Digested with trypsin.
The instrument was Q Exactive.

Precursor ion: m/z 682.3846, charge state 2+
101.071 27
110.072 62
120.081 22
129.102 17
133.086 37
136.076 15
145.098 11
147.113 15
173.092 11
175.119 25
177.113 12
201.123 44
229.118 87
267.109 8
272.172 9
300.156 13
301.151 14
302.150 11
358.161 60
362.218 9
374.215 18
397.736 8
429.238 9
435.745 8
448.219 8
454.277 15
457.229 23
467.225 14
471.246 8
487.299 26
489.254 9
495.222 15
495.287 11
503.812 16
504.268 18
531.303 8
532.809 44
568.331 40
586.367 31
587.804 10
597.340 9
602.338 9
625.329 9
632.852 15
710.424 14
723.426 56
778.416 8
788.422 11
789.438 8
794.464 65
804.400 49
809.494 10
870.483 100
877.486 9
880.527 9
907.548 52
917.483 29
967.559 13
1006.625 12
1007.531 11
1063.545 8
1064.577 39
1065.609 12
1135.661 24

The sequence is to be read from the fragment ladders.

The precursor at m/z 682.3846 with charge 2+ has a neutral mass of 1362.755 Da.

y series, C-terminal residue first, counted from water plus a proton (19.018):
y1 175.119: +156.101 = R
y? 374.215: +199.096 = a gap, perhaps A + Q
y? 487.299: +113.084 = L/I
y? 586.367: +99.068 = V
y? 723.426: +137.059 = H
y? 794.464: +71.038 = A
y? 907.548: +113.084 = L/I
y? 1006.625: +99.077 = V
y? 1135.661: +129.036 = E
Mass difference, last y ion to MH+: 228.10 = a gap, perhaps D + L/I, or E + V, or M + P, or N + N

b ladder from the N-terminus, baseline proton = 1.007:
b2 229.118: +228.111 = a gap, perhaps D + L/I, or E + V, or M + P
b3 358.161: +129.043 = E
b4 457.229: +99.068 = V
b? 778.416: +321.187 = an unresolved gap
b? 877.486: +99.070 = V

Partial sequence: (228.111 Da)EVLAHVL(199.096 Da)R. Each L may be isoleucine.

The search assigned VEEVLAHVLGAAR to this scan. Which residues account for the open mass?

The gap of 228.111 is VE, calculated 228.111.
The gap of 199.096 is GAA, calculated 199.096.
The whole peptide comes to 1362.762 Da, against 1362.755 measured.

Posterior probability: 99%
Fragment matches: 110.072 = imm H, 175.119 = y1, 201.123 = a2, 229.118 = b2, 358.161 = b3, 362.218 = y7++, 374.215 = y4, 397.736 = y8++, 429.238 = a4, 454.277 = y9++, 457.229 = b4, 471.246 = int EEVL, 487.299 = y5, 503.812 = y10++, 568.331 = y11++, 586.367 = y6, 632.852 = y12++, 723.426 = y7, 778.416 = b7, 794.464 = y8, 877.486 = b8, 907.548 = y9, 1006.625 = y10, 1135.661 = y11
Apparently also in the isolation window: TAQFIGEQFAPR, charge 2, m/z 682.85; its peaks: 173.092 = b2, 272.172 = y2, 301.151 = b3, 448.219 = b4, 804.400 = y7, 917.483 = y8